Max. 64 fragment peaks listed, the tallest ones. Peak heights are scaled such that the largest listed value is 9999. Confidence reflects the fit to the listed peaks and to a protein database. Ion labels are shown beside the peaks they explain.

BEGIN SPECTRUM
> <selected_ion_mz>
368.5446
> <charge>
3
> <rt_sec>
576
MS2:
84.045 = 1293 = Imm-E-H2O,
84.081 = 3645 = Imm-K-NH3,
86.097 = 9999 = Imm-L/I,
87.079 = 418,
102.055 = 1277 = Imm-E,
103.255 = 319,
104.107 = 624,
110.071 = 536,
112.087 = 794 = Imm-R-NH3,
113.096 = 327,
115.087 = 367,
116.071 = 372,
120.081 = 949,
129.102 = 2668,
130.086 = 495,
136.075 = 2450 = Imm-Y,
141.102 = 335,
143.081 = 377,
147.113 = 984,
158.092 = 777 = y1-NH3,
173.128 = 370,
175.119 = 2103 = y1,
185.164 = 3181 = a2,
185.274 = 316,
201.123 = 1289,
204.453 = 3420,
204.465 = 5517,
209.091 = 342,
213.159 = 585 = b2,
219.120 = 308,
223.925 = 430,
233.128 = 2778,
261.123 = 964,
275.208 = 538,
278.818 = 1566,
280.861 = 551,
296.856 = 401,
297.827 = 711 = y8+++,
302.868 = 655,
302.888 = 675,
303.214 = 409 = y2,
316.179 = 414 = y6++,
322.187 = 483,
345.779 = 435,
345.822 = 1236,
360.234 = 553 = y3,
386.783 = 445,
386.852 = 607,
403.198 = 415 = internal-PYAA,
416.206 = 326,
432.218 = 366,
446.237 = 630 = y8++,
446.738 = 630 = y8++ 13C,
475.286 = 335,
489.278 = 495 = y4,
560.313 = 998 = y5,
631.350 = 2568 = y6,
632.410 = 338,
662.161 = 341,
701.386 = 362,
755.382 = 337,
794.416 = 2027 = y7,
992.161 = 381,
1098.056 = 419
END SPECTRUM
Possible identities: {"IVPYAAEGKR": "99%"}
Mods: none; Precursor mass error: -1.4 ppm; Backbone bonds with an ion: 8 of 9; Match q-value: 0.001; Precursor neutral mass: 1102.612 Da

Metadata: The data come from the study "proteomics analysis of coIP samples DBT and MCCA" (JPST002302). Material from Mus musculus was analysed. Recorded for this sample: genotype: wild type; treatment: IgG control pull-down. The digestion used trypsin. Instrument: Q Exactive (fragmentation by HCD).